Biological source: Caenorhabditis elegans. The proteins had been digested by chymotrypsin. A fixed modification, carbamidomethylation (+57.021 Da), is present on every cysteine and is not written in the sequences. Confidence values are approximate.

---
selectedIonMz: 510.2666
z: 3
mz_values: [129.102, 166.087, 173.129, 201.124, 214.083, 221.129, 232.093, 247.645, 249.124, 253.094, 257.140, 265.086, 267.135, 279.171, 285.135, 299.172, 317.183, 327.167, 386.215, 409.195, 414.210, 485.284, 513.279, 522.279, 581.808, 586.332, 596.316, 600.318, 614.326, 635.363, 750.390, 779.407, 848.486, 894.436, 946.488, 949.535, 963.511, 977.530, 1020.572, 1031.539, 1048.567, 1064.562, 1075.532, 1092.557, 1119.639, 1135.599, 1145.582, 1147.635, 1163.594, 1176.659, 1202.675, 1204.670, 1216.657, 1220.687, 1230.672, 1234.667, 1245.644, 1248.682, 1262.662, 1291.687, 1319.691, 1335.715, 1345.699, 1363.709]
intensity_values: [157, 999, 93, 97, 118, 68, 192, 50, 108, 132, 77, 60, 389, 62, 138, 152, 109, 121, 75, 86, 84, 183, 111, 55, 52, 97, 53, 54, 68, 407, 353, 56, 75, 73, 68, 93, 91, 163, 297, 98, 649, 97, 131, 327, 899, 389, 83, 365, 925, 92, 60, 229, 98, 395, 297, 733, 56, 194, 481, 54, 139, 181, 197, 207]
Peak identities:
m/z 166.087: y1+ +F
m/z 267.135: y2+ +T
m/z 779.407: y7+
m/z 894.436: y8+ +D
m/z 253.094: b2+ +DH
m/z 409.195: b3+ +R
m/z 522.279: b4+ +L
m/z 635.363: b5+ +I
m/z 750.390: b6+ +D
m/z 963.511: b8+ +GR
m/z 1092.557: b9+ +E
m/z 1163.594: b10+ +A
m/z 1262.662: b11+ +V
m/z 1363.709: b12+ +T
m/z 249.124: y2-H2O+
m/z 946.488: b8-NH3+
m/z 1075.532: b9-NH3+
m/z 1145.582: b10-H2O+
m/z 1245.644: b11-NH3+
m/z 1345.699: b12-H2O+
m/z 1064.562: a9+
m/z 1135.599: a10+
m/z 1234.667: a11+
m/z 1335.715: a12+
m/z 414.210: int GREA
Possible peptides:
1. DHRLIDGREAVTF 0.99
Monoisotopic mass: 1527.7794 Da; Intensity explained: 51%; Cleavages seen: 10 of 12; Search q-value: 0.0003; Neutral mass: 1527.778 Da